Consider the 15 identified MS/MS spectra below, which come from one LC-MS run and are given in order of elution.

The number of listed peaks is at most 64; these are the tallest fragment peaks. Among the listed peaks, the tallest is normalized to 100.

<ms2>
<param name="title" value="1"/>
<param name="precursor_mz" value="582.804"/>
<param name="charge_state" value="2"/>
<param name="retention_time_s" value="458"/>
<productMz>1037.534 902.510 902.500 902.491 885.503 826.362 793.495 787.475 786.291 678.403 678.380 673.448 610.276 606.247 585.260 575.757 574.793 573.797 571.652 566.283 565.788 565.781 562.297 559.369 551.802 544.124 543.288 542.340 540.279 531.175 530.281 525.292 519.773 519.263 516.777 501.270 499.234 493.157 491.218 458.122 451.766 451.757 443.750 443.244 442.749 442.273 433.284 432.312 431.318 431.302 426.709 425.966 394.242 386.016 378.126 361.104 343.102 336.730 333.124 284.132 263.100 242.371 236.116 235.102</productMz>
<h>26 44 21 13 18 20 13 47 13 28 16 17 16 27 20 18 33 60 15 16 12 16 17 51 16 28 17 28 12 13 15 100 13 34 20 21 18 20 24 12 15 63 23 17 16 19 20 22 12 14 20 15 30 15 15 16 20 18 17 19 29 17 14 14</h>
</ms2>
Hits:
1. DFDDIQKKR, probability 0.99
Mods: none; Intensity explained: 43%; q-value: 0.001
Annotation:
263.100	b2
336.730	y5++
378.126	b3
394.242	y6++
431.302	y3
442.749	y7-H2O++
443.244	y7-NH3++
451.757	y7++
491.218	int. FDDI
493.157	b4
516.777	y8-NH3++
525.292	y8++
542.340	y4-NH3
559.369	y4
573.797	prec-H2O++
606.247	b5
787.475	y6
902.510	y7

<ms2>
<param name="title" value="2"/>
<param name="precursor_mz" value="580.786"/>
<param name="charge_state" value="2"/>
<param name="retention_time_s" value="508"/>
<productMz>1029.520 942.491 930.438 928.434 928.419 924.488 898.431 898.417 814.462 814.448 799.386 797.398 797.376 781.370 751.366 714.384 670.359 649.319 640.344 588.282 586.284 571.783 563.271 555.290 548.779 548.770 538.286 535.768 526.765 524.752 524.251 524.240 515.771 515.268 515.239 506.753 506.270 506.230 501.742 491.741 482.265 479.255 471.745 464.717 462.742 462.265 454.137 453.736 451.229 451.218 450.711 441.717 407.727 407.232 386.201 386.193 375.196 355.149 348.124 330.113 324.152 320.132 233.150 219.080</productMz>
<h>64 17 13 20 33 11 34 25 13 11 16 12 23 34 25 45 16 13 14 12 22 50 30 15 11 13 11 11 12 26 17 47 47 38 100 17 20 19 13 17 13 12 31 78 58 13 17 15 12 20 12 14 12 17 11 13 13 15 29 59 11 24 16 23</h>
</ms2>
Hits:
1. MSEVKSHETL, probability 0.99
Mods: none; Intensity explained: 56%; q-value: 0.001
Annotation:
219.080	b2
233.150	y2
320.132	a3
330.113	b3-H2O
348.124	b3
407.232	y7++
462.742	y8-H2O++
464.717	b8++
471.745	y8++
506.230	b9-H2O++
506.753	y9-NH3++
515.239	b9++
515.268	y9++
515.771	y9++ isotope
571.783	prec-H2O++
586.284	y5
714.384	y6
781.370	b7-H2O
799.386	b7
924.488	y8-H2O
928.419	b8
942.491	y8
1029.520	y9

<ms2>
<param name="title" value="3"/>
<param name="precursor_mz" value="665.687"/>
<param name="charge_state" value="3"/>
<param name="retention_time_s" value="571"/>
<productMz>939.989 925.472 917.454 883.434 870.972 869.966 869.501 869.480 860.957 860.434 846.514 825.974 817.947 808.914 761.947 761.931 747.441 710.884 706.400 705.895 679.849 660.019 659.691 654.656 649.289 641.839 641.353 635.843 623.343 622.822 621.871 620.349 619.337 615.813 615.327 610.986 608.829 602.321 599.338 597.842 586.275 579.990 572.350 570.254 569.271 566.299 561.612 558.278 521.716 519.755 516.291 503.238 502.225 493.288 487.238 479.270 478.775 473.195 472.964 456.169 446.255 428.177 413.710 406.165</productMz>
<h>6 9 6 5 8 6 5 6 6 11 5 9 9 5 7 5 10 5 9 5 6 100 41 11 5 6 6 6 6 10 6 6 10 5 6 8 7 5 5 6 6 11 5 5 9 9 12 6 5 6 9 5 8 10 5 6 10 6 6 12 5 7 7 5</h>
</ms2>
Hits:
1. QESQIKSYGQVKSSGQLK, probability 0.99
Mods: none; Intensity explained: 49%; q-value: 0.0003
Annotation:
456.169	b4-NH3
473.195	b4
478.775	y9-H2O++
479.270	y9-NH3++
516.291	y10++
579.990	y16+++
586.275	b5
602.321	y6-NH3
615.813	b11-H2O++
619.337	y6
641.353	y12++
659.691	prec-H2O+++
660.019	prec-NH3+++
679.849	b12-H2O++
747.441	y7
761.931	y14++
825.974	y15++
846.514	y8
860.957	y16-NH3++
869.480	y16++
925.472	y17-NH3++

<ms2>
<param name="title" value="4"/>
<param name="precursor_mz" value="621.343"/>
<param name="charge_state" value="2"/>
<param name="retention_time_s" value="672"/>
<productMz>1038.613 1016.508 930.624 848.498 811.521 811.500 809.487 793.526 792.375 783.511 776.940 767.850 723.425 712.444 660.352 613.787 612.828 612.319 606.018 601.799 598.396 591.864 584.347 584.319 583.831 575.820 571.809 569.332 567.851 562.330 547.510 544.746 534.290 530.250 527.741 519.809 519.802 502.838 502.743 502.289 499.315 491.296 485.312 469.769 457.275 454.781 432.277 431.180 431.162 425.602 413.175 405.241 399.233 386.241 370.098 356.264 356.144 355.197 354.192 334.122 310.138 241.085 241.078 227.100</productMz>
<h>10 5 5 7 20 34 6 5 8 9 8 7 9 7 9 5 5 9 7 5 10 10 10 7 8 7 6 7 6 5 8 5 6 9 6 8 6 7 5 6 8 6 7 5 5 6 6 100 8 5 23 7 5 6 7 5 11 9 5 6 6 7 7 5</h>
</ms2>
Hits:
1. VKEKLNVPEEG, probability 0.99
Mods: none; Intensity explained: 40%; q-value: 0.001
Annotation:
334.122	y3
386.241	int. KEK
413.175	y4-H2O
431.180	y4
454.781	b8++
485.312	b4
530.250	y5
571.809	y10++
583.831	b10++
598.396	b5
612.828	prec-NH3++
712.444	b6
783.511	a7
811.500	b7

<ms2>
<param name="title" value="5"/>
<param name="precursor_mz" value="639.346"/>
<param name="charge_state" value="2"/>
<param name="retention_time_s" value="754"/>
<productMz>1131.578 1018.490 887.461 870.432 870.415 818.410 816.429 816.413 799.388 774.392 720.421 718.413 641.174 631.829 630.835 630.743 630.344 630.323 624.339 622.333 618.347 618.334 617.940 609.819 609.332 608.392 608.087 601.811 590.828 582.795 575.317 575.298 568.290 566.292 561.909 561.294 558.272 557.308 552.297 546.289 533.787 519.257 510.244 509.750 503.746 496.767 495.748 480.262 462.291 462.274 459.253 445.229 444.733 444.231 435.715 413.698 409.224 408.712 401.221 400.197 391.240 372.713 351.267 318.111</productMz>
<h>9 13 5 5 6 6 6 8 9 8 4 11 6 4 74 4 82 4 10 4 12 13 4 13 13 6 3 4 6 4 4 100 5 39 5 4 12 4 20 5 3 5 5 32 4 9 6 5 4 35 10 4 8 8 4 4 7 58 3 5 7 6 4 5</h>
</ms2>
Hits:
1. RVRMSADAMLK, probability 0.99
Mods: none; Intensity explained: 55%; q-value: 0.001
Annotation:
318.111	int. DAM
391.240	y3
400.197	b7-NH3++
408.712	b7++
435.715	b8-NH3++
444.231	b8++
444.733	b8++ isotope
462.274	y4
509.750	b9++
552.297	y10-H2O++
561.294	y10++
566.292	b10++
630.323	y6-H2O
630.344	b5
630.835	prec-NH3++
799.388	b7-NH3
816.413	b7
870.432	b8-NH3
887.461	b8
1018.490	b9
1131.578	b10

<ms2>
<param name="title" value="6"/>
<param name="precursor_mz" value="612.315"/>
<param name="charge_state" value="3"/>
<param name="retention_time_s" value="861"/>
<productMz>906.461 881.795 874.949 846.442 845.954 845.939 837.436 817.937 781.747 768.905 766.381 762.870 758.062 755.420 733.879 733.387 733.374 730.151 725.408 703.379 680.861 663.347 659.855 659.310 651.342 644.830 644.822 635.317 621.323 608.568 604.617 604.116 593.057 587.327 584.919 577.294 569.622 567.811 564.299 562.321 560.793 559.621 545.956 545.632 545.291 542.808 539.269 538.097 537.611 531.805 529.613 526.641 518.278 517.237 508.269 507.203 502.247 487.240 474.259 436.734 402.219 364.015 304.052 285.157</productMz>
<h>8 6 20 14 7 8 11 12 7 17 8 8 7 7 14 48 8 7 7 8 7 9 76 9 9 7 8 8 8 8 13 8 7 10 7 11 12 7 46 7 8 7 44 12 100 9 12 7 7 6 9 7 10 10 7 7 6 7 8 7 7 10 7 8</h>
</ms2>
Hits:
1. SGGPAFGQVKSQESQIKS, probability 0.90
Mods: none; Intensity explained: 43%; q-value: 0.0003
Annotation:
285.157	int. GQV
517.237	b6
545.291	y5-NH3
562.321	y5
564.299	y16+++
651.342	y12-NH3++
659.855	y12++
733.387	y13++
768.905	y14++
837.436	y16-NH3++
845.939	y16++
846.442	y16++ isotope
906.461	y8

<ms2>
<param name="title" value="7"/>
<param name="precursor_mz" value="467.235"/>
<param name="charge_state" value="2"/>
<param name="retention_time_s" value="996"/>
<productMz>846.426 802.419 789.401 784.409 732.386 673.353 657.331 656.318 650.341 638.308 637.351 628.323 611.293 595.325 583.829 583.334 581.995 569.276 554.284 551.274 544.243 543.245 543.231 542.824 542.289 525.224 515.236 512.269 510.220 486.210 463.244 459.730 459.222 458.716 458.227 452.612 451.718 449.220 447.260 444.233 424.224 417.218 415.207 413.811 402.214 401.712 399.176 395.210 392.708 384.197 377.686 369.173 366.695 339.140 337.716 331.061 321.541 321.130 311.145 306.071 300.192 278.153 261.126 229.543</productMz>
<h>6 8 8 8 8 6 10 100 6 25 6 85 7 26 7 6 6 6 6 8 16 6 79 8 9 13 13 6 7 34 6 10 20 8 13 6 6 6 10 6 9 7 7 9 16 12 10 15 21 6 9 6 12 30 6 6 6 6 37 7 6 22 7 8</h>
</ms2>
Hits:
1. SGGHFGLKM, probability 0.99
Mods: none; Intensity explained: 66%; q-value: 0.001
Annotation:
261.126	y2-NH3
278.153	y2
311.145	a4
321.130	b4-H2O
339.140	b4
366.695	y6++
384.197	b8-NH3++
392.708	b8++
395.210	y7++
399.176	int. GGHF
415.207	y8-NH3++
458.227	prec-H2O++
458.716	prec-NH3++
486.210	b5
515.236	a6
525.224	b6-H2O
543.231	b6
595.325	y5
628.323	a7
638.308	b7-H2O
656.318	b7
732.386	y6
784.409	b8
789.401	y7
846.426	y8

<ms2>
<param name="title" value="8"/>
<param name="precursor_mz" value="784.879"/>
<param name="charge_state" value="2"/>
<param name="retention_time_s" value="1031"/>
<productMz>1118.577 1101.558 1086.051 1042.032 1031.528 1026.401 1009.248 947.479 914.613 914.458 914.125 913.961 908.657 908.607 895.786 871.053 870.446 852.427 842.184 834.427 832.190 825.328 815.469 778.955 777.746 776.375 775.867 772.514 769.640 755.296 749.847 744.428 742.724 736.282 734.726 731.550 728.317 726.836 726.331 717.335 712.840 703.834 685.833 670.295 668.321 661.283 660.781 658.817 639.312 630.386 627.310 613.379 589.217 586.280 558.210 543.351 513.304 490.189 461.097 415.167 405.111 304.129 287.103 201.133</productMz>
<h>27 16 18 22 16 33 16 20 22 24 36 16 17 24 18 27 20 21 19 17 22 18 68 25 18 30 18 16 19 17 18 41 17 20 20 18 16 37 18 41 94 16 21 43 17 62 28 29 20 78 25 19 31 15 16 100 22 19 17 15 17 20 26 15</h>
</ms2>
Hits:
1. FSSESSEANSPKSIV, probability 0.99
Mods: none; Intensity explained: 39%; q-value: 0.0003
Annotation:
304.129	b3-H2O
543.351	y5
630.386	y6
658.817	y13-H2O++
660.781	b13-H2O++
661.283	b13-NH3++
717.335	b14-H2O++
726.331	b14++
736.282	b7-H2O
744.428	y7
775.867	prec-H2O++
776.375	prec-NH3++
815.469	y8
825.328	b8
1026.401	b10
1031.528	y10
1101.558	y11-NH3
1118.577	y11

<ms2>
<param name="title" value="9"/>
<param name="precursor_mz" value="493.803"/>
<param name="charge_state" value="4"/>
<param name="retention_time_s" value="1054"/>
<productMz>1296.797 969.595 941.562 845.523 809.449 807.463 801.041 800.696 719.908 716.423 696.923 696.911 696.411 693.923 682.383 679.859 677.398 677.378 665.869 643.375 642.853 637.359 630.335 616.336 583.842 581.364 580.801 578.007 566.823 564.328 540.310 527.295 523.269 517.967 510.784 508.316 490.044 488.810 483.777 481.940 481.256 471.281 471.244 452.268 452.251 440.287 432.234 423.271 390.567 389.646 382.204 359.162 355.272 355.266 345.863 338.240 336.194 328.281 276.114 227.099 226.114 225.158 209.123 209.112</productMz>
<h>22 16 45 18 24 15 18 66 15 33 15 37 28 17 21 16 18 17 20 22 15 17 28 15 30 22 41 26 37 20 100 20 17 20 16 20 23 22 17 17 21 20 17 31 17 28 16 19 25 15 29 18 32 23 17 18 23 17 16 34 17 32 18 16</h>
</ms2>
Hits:
1. KLLPEPKPQPKEEVVLK, probability 0.90
Mods: none; Intensity explained: 22%; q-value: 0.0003
Annotation:
225.158	b2-NH3
338.240	b3-NH3
355.272	b3
471.281	y8++
581.364	b5
583.842	y10++
696.411	y12++
696.911	y12++ isotope
716.423	y6
807.463	b14++
809.449	y14++
941.562	y8

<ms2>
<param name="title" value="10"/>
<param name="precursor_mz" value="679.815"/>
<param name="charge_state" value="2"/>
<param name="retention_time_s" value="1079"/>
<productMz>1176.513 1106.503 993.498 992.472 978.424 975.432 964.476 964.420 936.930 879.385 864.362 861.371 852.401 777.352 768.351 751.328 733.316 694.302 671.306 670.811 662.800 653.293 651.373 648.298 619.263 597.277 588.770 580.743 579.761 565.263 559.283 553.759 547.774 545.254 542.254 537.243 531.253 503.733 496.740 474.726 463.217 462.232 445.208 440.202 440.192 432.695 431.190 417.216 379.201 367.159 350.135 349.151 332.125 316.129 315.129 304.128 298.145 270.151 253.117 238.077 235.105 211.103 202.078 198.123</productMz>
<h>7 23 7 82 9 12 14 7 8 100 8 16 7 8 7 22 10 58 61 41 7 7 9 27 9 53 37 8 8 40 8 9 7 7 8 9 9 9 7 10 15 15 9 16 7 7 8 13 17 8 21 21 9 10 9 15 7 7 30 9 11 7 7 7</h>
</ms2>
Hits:
1. KSYGEEGQLNSF, probability 0.99
Mods: none; Intensity explained: 75%; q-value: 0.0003
Annotation:
198.123	b2-H2O
235.105	y2-H2O
253.117	y2
315.129	int. EGQ
349.151	y3-H2O
350.135	y3-NH3
367.159	y3
379.201	b3
431.190	b8-H2O++
440.192	b8++
462.232	y4-H2O
463.217	y4-NH3
496.740	b9++
545.254	b10-NH3++
553.759	b10++
565.263	b5
588.770	b11-NH3++
597.277	b11++
648.298	y6-NH3
670.811	prec-H2O++
671.306	prec-NH3++
694.302	b6
733.316	b7-H2O
751.328	b7
777.352	y7-NH3
861.371	b8-H2O
879.385	b8
964.476	a9
975.432	b9-NH3
992.472	b9
1106.503	b10
1176.513	b11-NH3

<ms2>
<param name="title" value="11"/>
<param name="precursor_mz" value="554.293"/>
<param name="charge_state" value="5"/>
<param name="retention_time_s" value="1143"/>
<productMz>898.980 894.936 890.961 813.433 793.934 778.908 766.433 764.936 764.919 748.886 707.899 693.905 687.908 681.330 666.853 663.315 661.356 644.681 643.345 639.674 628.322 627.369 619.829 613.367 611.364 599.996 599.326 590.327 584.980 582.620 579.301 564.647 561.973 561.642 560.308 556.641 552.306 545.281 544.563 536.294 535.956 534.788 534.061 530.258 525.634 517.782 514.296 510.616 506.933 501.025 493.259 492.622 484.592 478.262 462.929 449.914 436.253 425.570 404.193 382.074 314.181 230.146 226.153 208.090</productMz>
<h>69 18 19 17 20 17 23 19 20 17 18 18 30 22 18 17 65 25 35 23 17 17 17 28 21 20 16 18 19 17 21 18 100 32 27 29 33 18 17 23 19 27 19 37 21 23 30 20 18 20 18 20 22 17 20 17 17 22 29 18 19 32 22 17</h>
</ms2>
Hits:
1. KKVQEQQRKNFNPGNYFTKGGADL, probability 0.90
Mods: none; Intensity explained: 20%; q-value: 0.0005
Annotation:
314.181	int. KGGA
560.308	y6
561.642	b14+++
613.367	b5
643.345	y7-H2O
661.356	y7
707.899	b11++
764.919	b12++
898.980	b15++

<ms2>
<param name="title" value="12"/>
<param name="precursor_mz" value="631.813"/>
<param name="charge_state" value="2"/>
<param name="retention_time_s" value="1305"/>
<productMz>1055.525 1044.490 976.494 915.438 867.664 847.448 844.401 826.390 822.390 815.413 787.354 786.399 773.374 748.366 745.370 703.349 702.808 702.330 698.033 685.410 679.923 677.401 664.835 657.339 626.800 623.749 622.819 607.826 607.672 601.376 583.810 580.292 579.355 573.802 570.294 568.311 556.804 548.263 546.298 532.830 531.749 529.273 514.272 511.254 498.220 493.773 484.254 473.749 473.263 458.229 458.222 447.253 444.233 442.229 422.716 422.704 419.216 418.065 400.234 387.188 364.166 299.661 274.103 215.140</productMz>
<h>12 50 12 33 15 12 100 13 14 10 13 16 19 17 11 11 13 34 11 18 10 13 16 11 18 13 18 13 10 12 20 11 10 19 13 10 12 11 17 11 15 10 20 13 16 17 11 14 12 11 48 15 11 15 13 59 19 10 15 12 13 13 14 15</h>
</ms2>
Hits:
1. [+42.0106]-SEKSVEAAAELS, probability 0.99
Mods: acetylation on the N-terminus; Intensity explained: 37%; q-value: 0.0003
Annotation:
387.188	b3
419.216	y4
422.704	b8++
458.222	b9++
570.294	b11-H2O++
702.330	b6
745.370	a7
773.374	b7
826.390	b8-H2O
844.401	b8
915.438	b9
1044.490	b10

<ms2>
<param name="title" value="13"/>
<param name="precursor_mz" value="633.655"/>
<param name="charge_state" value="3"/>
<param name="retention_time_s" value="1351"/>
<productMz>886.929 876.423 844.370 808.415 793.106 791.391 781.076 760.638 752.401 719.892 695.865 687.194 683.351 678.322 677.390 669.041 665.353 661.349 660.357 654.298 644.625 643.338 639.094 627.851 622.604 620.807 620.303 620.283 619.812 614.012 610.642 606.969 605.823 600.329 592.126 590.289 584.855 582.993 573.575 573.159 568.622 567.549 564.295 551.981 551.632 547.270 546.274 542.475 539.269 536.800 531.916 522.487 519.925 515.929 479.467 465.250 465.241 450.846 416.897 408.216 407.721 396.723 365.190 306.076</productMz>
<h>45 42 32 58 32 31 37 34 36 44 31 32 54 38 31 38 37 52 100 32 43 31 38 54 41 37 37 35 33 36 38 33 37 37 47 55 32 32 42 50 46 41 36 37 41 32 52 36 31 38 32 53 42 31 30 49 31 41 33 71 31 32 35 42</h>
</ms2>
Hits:
1. RKNFNPGNYFTKGGADL, probability 0.90
Mods: none; Intensity explained: 18%; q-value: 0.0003
Annotation:
407.721	b7++
546.274	b9++
619.812	b10++
620.303	y12++
620.807	y12++ isotope
643.338	b5-NH3
660.357	b5
661.349	y7
791.391	b14++
808.415	y8

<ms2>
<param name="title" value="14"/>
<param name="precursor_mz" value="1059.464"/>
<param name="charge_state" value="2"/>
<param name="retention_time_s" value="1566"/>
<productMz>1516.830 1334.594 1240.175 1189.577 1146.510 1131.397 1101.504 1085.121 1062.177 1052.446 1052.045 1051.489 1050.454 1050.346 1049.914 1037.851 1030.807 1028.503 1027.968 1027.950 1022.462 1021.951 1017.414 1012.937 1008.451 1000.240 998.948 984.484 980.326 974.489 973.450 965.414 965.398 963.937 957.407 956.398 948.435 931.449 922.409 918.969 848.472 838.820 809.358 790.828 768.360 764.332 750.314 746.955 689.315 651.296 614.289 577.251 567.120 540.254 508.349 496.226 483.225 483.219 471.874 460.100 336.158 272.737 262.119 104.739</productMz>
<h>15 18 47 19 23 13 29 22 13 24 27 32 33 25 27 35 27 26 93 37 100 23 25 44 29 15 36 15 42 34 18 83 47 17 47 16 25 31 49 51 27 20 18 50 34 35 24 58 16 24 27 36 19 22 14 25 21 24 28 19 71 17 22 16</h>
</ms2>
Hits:
1. [-17.0265]-QYGATKGHFQSSSSEGFM[+15.9949]LG, probability 0.90
Mods: cyclisation to pyroglutamate on the N-terminus and oxidation on M18; Intensity explained: 25%; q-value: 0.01
Annotation:
336.158	y3
483.225	y4
540.254	y5
614.289	b6-H2O
689.315	b7
809.358	b8-NH3
922.409	y18++
956.398	b18-H2O++
965.414	b18++
973.450	b9
1012.937	b19-H2O++
1017.414	y10
1021.951	b19++
1050.454	prec-H2O++
1101.504	b10

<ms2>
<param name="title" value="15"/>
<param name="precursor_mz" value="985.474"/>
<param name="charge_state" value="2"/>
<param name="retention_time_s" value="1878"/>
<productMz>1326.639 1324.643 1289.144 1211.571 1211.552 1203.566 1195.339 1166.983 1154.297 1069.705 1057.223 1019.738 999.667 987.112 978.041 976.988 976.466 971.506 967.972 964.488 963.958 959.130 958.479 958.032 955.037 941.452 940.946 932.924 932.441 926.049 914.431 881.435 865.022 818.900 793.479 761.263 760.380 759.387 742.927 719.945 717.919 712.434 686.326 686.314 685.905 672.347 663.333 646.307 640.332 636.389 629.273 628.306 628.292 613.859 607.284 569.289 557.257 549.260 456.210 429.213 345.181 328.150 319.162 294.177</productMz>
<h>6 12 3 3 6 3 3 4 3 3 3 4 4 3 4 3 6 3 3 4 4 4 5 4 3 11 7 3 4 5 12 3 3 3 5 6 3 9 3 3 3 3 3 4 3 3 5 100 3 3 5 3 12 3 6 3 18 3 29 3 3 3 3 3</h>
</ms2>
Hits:
1. IPVTEMQDPEALPTEQTA, probability 0.90
Mods: none; Intensity explained: 57%; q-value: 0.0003
Annotation:
319.162	y3
328.150	int. PTE
456.210	int. PTEQ
549.260	y5
557.257	int. PTEQT
628.292	y6-H2O
629.273	y6-NH3
646.307	y6
686.314	int. PVTEMQ
759.387	y7
914.431	b8
941.452	y9-H2O
976.466	prec-H2O++
1211.552	b11
1324.643	b12

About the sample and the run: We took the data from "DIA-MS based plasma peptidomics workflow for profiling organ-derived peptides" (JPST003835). Organism of origin: Mus musculus. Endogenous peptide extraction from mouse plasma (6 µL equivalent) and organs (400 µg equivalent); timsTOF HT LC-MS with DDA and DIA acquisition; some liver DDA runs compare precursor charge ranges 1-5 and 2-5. Sample conditions: material: muscle; extract: endogenous peptide extract. No protease was used to prepare these peptides. The data come from timsTOF HT.